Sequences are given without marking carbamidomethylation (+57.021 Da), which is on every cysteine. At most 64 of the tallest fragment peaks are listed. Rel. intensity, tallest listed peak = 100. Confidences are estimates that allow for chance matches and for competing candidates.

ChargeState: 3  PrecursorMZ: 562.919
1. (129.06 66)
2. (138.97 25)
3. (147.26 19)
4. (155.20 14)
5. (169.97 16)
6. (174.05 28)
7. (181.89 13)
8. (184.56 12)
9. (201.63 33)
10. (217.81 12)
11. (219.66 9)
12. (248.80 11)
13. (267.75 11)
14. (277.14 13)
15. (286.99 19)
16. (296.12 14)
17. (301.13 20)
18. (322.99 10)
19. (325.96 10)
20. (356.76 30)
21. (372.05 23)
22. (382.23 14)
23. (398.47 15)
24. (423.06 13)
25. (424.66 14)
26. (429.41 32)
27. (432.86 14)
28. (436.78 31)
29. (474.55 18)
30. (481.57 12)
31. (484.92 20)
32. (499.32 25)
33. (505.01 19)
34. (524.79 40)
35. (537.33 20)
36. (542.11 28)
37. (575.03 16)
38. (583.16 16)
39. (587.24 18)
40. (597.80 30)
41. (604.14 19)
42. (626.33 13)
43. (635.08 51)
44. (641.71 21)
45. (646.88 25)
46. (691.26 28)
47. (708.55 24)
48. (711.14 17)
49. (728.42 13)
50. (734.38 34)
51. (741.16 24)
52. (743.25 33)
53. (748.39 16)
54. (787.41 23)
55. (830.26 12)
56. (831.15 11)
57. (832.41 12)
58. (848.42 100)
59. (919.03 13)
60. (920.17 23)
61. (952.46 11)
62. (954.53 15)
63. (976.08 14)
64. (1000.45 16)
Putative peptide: NSGCGYSIHQHQGNK - 0.99
Modifications: only the fixed ones | Chemical formula: C68H103N25O24S | Monoisotopic mass: 1685.7329 Da | Matched intensity: 29% | Order not shown by the fragments: N1-S2, G3-C4, G5-Y6, H9-Q10, H11-N14
Ion assignments:
y1-H2O 129.06
y1 147.26
a2 174.05
y3-NH3 301.13
y7 2+ 424.66
y8 2+ 481.57
y9 2+ 524.79
y5 583.16
y11 2+ 635.08
y13 2+ 743.25
y7 848.42

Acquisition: Protein cleavage by trypsin. Recorded on Orbitrap Fusion Lumos. Fragment masses are of low resolution, good to about 0.5 m/z.